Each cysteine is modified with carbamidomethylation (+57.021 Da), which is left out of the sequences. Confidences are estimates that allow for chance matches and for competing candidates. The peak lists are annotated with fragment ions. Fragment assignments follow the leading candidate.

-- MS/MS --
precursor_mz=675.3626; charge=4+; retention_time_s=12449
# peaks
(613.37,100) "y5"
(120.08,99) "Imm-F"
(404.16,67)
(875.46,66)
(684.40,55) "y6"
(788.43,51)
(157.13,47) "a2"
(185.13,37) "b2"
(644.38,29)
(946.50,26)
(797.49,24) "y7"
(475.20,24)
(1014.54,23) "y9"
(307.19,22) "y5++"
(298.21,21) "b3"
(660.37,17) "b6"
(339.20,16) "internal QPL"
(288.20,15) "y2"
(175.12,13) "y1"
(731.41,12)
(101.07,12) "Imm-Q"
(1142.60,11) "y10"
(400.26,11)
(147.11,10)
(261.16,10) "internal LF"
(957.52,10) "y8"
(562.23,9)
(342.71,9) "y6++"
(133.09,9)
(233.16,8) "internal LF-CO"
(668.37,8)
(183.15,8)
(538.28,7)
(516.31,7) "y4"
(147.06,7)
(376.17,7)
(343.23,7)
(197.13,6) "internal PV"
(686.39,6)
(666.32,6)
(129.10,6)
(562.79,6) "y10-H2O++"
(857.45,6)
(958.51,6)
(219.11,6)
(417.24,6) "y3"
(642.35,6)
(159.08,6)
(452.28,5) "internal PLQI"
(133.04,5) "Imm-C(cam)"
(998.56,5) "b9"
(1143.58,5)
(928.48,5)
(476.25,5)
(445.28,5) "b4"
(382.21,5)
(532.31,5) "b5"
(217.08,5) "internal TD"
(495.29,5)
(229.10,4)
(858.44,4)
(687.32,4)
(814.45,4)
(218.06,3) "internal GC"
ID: AILFSQPLQITDTQQGCIAPVELR (99%)
Modifications: only the fixed ones
Formula: C119H196N32O37S
Intensity explained: 58%
Bonds covered: 16 of 23
Taxon: Homo sapiens
Residues the ladder does not order: A1-I2, P7-Q9, I10-Q14

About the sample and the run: The sample was taken from Homo sapiens. Experimental condition: material: colorectal tissue, microdissected cells (FFPE); clinical group: adenoma. Proteins were subjected to digestion with trypsin. Ions fragmented via HCD.